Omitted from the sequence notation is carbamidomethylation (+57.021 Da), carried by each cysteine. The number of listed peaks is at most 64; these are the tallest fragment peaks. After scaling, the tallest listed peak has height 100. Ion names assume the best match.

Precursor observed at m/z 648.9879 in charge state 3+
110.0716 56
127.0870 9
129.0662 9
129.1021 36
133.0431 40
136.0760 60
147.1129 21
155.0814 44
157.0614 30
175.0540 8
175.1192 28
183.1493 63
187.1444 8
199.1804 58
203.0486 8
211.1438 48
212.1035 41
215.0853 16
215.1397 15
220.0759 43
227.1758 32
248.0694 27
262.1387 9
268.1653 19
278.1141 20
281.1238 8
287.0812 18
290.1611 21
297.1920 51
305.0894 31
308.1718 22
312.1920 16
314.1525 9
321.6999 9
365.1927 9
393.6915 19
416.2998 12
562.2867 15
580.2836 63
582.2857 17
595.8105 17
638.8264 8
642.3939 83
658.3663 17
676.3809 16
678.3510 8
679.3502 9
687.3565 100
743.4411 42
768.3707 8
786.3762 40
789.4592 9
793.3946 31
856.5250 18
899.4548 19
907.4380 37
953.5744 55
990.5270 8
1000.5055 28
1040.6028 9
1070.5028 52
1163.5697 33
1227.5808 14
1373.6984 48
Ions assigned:
147.1129 → y1
262.1387 → y2
562.2867 → y5
786.3762 → y7
393.6915 → y7^2
899.4548 → y8
1000.5055 → y9
1163.5697 → y10
582.2857 → y10^2
638.8264 → y11^2
1373.6984 → y12
687.3565 → y12^2
248.0694 → b2
305.0894 → b3
129.1021 → y1-H2O
768.3707 → y7-H2O
678.3510 → y12-H2O^2
287.0812 → b3-H2O
133.0431 → a1
220.0759 → a2
212.1035 → internal GPG
268.1653 → internal PGL
110.0716 → imm H
136.0760 → imm Y
Possible identities:
* CSGPGLPLYTLHSSVNDK, confident, 99%
Elemental formula: C84H133N23O28S; Precursor mass error: +0.4 ppm; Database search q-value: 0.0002; Observed mass: 1943.942 Da; Residues whose order the peaks leave open: C1-S2, P4-L6, H12-S13, S14-N16
Likely co-fragmented peptide: GLHGPLTLNSPLTPEKIR/3 at m/z 648.38, with y1 175.1192, b3 308.1718, b4 365.1927, y3 416.2998, y5 642.3939, b7 676.3809, y6 743.4411, b8 789.4592, y7 856.5250, y8 953.5744, y9 1040.6028

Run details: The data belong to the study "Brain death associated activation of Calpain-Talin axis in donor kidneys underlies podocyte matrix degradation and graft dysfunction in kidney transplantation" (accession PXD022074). Organism: Homo sapiens. Recorded for this sample: run type: fraction series; material: kidney cortex biopsy, pooled; fraction: gel slice 06. The sample was digested using trypsin. Instrument used: Q Exactive HF.